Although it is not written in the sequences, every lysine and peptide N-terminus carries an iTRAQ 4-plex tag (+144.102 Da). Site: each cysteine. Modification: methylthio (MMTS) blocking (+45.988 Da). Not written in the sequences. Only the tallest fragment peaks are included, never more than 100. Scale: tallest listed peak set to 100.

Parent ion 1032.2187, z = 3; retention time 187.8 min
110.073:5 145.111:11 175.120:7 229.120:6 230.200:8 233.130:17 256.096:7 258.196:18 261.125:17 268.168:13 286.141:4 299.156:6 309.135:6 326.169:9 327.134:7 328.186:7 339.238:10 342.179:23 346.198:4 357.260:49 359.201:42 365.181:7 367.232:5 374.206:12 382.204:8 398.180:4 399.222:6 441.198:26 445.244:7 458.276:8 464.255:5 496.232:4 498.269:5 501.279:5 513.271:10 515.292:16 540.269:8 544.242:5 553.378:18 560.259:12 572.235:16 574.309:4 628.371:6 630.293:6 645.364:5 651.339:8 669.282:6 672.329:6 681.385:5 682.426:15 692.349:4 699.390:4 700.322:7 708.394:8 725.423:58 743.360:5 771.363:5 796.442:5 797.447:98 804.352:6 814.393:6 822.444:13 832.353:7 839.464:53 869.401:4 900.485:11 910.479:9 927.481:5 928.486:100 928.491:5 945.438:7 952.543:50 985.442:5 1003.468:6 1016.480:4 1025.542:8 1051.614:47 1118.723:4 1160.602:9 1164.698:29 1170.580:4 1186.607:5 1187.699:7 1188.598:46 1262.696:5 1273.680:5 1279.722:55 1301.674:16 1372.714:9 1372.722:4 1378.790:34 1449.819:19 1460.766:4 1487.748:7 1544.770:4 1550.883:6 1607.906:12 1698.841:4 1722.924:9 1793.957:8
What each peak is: 797.447 (b(6)) | 725.423 (y(7)) | 1279.722 (y(12)) | 839.464 (y(8)) | 952.543 (y(9)) | 357.260 (b(2)) | 1051.614 (y(10)) | 1188.598 (b(9)) | 359.201 (y(3)) | 1378.790 (y(13)) | 1164.698 (y(11)) | 441.198 (internal PVED) | 342.179 (y(3)-NH3) | 1449.819 (y(14)) | 258.196 (b(1)) | 553.378 (b(4)) | 1301.674 (b(10)) | 572.235 (internal PVEDM) | 515.292 (y(5)) | 682.426 (b(5)) | 822.444 (y(8)-NH3) | 1607.906 (y(16)) | 374.206 (internal PYL) | 1160.602 (a(9)) | 1722.924 (y(17)) | 326.169 (internal PVE) | 910.479 (b(7)-H2O) | 1025.542 (b(8)) | 1793.957 (y(18)) | 708.394 (y(7)-NH3) | 382.204 (internal NPLG) | 458.276 (y(4)) | 230.200 (a(1)) | 1487.748 (b(12)) | 445.244 (internal PYLA) | 328.186 (internal VDI) | 175.120 (y(1)) | 1550.883 (y(15)) | 399.222 (internal AVDI) | 628.371 (y(6)) | 669.282 (internal PVEDMP) | 928.491 (b(7)) | 367.232 (internal PLGV) | 498.269 (y(5)-NH3) | 1262.696 (y(12)-NH3) | 681.385 (y(13)-NH3++) | 1372.722 (b(11)) | 1698.841 (b(15)-H2O) | 1170.580 (b(9)-H2O) | 1544.770 (b(13))
Assignment: IVPVEDMPYLADGTAVDIVLNPLGVPSR [almost certain, 99%]
Modified residues: only the fixed ones
Chemical formula: C137[13C]3H228N33[15N]O42S
Error: -6.4 ppm
Matched intensity: 69%
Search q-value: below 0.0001
Protein match: DNA-directed RNA polymerase subunit beta (rpoB, B5ELX2)
Residues: 1101-1128
Taxon: Acidithiobacillus ferrooxidans
Stretches of unproven order: P3-V4, P26-S27

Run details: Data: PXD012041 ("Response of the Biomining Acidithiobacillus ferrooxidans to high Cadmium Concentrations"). The material is from Acidithiobacillus ferrooxidans ATCC 53993. Sample details: strain: ATCC 53993; material: cells; itraq mix: control (114), adapted to 100 mM CdSO4 (115), 60 min shock in 75 mM CdSO4 (116). Digested with trypsin. Spectra from TripleTOF 5600.